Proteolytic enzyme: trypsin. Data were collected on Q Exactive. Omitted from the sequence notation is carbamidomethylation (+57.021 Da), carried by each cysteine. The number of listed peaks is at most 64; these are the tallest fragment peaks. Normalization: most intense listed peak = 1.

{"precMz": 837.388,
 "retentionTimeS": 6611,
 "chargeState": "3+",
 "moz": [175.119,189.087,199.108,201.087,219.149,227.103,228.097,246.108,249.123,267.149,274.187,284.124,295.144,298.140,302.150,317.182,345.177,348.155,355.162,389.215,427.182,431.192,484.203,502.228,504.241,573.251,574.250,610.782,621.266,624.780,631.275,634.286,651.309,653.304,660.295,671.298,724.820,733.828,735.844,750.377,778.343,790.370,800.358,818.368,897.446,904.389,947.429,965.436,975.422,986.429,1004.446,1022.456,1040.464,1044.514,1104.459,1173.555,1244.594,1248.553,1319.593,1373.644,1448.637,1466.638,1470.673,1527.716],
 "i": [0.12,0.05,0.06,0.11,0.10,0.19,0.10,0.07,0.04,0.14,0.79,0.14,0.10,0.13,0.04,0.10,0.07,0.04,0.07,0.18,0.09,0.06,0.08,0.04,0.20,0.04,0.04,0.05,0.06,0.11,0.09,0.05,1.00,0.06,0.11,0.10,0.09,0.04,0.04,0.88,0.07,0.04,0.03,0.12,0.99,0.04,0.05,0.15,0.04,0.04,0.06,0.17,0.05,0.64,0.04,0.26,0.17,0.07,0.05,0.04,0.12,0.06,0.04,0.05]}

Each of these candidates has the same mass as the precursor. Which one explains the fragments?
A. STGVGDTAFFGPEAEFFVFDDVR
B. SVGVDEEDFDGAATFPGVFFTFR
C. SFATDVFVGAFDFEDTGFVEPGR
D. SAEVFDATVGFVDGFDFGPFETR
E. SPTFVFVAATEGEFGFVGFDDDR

A = STGVGDTAFFGPEAEFFVFDDVR.

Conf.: 99%
Fragment ions: 175.119 [y1], 189.087 [b2], 199.108 [PE-CO internal], 201.087 [EA internal], 227.103 [PE internal], 228.097 [b3-H2O], 246.108 [b3], 267.149 [FF-CO internal], 274.187 [y2], 284.124 [GPE internal], 295.144 [FF internal], 298.140 [PEA internal], 302.150 [FGP internal], 317.182 [a4], 345.177 [b4], 348.155 [AEF internal], 355.162 [GPEA internal], 389.215 [y3], 427.182 [PEAE internal], 431.192 [FGPE internal], 504.241 [y4], 574.250 [PEAEF internal], 634.286 [y5-NH3], 651.309 [y5], 671.298 [b8-H2O], 735.844 [y12 2+], 750.377 [y6], 818.368 [b9-H2O], 897.446 [y7], 965.436 [b10-H2O], 1022.456 [b11-H2O], 1040.464 [b11], 1044.514 [y8], 1173.555 [y9], 1244.594 [y10], 1248.553 [b13-H2O], 1319.593 [b14-H2O], 1373.644 [y11], 1448.637 [b15-H2O], 1466.638 [b15], 1527.716 [y13]